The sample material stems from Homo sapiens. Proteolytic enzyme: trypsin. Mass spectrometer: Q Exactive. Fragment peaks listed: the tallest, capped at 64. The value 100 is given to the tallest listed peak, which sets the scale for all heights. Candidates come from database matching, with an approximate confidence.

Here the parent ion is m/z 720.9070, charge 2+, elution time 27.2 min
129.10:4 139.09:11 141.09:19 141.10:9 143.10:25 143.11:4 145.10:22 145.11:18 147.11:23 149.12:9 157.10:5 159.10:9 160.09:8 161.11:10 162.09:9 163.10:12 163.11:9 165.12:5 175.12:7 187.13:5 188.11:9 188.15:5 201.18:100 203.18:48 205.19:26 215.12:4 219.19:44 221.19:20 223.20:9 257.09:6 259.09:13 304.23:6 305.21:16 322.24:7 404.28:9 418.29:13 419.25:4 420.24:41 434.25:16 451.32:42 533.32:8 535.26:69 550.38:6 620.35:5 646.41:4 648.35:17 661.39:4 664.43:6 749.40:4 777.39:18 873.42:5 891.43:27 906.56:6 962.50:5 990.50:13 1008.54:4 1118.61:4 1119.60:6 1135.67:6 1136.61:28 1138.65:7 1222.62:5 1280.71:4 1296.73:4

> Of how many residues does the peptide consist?
7 residues.

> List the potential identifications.
(+304.21)-DDLENVK(+304.21)
Match confidence: confident, 99%

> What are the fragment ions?
451.32: y_1+ +K(+304.21), 550.38: y_2+ +V, 664.43: y_3+ +N, 906.56: y_5+ +LE, 420.24: b_1+ +(+304.21)-D, 535.26: b_2+ +D, 648.35: b_3+ +L, 777.39: b_4+ +E, 891.43: b_5+ +N, 990.50: b_6+ +V, 873.42: b_5-H2O+, 620.35: a_3+, 962.50: a_6+, 305.21: intact tag

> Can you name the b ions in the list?
b1, b2, b3, b4, b5 and b6.

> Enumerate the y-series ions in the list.
y1, y2, y3 and y5.